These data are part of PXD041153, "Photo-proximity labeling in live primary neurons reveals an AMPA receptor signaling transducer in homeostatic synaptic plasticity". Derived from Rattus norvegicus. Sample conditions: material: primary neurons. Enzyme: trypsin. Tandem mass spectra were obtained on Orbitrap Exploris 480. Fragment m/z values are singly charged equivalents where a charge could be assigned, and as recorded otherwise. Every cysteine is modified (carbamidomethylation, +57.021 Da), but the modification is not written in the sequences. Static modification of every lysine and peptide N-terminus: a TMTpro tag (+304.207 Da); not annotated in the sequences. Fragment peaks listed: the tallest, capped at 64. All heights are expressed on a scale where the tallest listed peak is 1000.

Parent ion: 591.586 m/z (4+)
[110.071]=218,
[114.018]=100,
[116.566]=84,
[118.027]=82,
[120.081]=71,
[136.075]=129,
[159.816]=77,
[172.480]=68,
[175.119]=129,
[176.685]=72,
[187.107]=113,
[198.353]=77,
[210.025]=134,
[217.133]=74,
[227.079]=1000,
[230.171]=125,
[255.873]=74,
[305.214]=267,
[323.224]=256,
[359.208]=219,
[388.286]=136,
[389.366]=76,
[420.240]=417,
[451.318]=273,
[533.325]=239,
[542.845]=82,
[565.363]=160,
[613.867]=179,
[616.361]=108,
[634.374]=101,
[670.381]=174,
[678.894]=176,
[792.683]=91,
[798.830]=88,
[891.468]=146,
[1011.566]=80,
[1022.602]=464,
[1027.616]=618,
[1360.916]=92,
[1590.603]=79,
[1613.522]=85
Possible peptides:
- DLTTSSVEKDNGGK - 90%
Modified residues: only the fixed ones
Chemical formula: C82[13C]21H174N20[15N]6O35
Calculated mass: 2362.3162 Da
Cleavages seen: 6 of 13
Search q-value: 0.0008
Ion assignments:
451.32,y1+
565.36,y3+
613.87,y6++
420.24,b1+
533.33,b2+
634.37,b3+
616.36,b3-H2O+
891.47,b6-H2O+
305.21,cleaved tag